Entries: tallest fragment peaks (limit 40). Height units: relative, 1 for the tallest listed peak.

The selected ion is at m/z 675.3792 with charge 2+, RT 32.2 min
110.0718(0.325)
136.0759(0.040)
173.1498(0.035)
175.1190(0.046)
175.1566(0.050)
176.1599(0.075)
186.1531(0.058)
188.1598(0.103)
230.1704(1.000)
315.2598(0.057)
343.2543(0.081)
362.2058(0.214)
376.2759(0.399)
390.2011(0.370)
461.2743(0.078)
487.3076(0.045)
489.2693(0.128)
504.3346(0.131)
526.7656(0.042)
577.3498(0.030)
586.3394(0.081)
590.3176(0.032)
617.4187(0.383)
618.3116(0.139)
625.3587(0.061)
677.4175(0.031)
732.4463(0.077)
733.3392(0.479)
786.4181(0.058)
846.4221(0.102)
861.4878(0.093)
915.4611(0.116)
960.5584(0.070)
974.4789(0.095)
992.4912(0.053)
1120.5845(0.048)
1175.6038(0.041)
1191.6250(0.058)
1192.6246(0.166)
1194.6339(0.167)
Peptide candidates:
#1 [TMT6plex]-C[Carbamidomethyl]VEDLQK[TMT6plex]	50%
#2 [TMT6plex]-C[Carbamidomethyl]VEDIQK[TMT6plex]	50%
The sequence fits with Ile and with Leu.
Neutral mass: 1348.744 Da
Peak identities under the best match: [(230.17, "cleaved tag"), (362.21, "a(1)"), (376.28, "y(1)"), (390.20, "b(1)"), (461.27, "a(2)"), (487.31, "y(2)-NH3"), (489.27, "b(2)"), (504.33, "y(2)"), (590.32, "a(3)"), (617.42, "y(3)"), (618.31, "b(3)"), (732.45, "y(4)"), (733.34, "b(4)"), (846.42, "b(5)"), (861.49, "y(5)"), (960.56, "y(6)"), (974.48, "b(6)")]

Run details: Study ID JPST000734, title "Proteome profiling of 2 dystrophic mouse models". This one is from Mus musculus. Conditions of this sample: strain: C57BL/6 background; material: tibialis anterior muscle; health: mixed: healthy and Duchenne muscular dystrophy models; multiplexed genotypes: wild type, mdx, mdx52 (3 mice each); fraction: IEF fraction 40. Cleavage enzyme: trypsin. Instrument: Q Exactive, HCD.